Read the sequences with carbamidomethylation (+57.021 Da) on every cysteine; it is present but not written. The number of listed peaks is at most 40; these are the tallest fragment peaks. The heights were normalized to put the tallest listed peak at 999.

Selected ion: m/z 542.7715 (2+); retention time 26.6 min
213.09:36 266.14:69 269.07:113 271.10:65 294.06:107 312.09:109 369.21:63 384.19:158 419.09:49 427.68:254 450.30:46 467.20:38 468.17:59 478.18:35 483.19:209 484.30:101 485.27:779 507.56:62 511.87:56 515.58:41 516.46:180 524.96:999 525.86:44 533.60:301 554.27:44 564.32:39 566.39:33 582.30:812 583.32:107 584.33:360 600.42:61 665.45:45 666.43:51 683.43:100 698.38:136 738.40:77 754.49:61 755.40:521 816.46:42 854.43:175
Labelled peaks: y2 269.07, y3 384.19, y4 485.27, y5 584.33, y6 698.38, y7 755.40, y8 854.43, y8²⁺ 427.68, y9²⁺ 478.18, b6 600.42, b8 816.46, y4-H2O 467.20, y4-NH3 468.17, y5-H2O 566.39, y7-NH3 738.40, b2-H2O 213.09, b3-H2O 312.09, b4-H2O 369.21, b5-H2O 483.19, b6-H2O 582.30, b7-H2O 683.43, p-H2O²⁺ 533.60
Top hit: ETVGNVTDNK(+8)
Certainty: 0.99
Lower-ranked matches: none
PTMs: a heavy SILAC label on K10
Formula: C37[13C]6H73N11[15N]2O19
Monoisotopic mass: 1083.5288 Da
Precursor error: -0.3 ppm
Intensity explained: 67%
Backbone bonds with an ion: 8 of 9
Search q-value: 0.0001
Observed mass: 1083.528 Da
Order not shown by the fragments: N9-K10

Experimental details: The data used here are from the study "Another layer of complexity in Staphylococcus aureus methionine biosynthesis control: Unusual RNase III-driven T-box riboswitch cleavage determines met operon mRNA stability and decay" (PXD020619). Organism of origin: Staphylococcus aureus subsp. aureus str. Newman. Peptides were generated by digestion with trypsin. MS2 fragmentation method: CID. Fragment m/z values are accurate only to about 0.5.